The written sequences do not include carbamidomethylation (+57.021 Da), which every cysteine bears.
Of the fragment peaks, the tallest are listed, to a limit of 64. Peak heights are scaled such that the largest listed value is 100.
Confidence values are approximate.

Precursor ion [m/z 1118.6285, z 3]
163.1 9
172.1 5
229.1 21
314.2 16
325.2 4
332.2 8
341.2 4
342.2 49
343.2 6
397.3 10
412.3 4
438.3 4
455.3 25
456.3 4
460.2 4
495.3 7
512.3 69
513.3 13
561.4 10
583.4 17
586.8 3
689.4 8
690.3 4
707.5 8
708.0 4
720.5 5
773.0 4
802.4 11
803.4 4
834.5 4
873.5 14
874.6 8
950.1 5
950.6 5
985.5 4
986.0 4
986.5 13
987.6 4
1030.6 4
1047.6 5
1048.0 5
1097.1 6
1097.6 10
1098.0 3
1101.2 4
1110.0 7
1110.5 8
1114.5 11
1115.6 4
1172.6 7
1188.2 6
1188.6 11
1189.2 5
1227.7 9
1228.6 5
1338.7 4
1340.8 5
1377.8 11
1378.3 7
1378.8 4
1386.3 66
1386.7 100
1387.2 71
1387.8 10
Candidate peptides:
- (carb)-QGLLGAPPAMPLLNGPALSTALLQLALQTQGQK: probable
Chemical formula: C149H253N41O44S
Matched intensity: 63%
Bonds covered: 17 of 32
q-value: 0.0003
Species: Homo sapiens
Precursor neutral mass: 3352.864 Da
Residues whose order the peaks leave open: P7-M10, P11-A21, G31-K33
Peak assignments: y3+ +GQK (332.2), y4+ +Q (460.2), y5+ +T (561.4), y6+ +Q (689.4), y7+ +L (802.4), y8+ +A (873.5), y9+ +L (986.5), y10+ +Q (1114.5), y11+ +L (1227.7), y12+ +L (1340.8), y23++ (1188.6), y27++ (1386.7), b1+ +(carb)-Q (172.1), b2+ +G (229.1), b3+ +L (342.2), b4+ +L (455.3), b5+ +G (512.3), b6+ +A (583.4), y10-NH3+ (1097.6), b3-NH3+ (325.2), b4-NH3+ (438.3), b5-NH3+ (495.3), b12-NH3+ (1172.6), a3+ or y3-H2O+ (314.2), y27-NH3++ or y27-H2O++ (1377.8), b4+ isotope (456.3), b5+ isotope (513.3), y6+ isotope (690.3), y7+ isotope (803.4), y8+ isotope (874.6), y9+ isotope (987.6), y10+ isotope (1115.6), y11+ isotope (1228.6)

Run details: Organism(s): Homo sapiens. The proteins were cleaved with trypsin. Acquired on Orbitrap Fusion Lumos with HCD. MS2 resolution: low (0.5 m/z tolerance).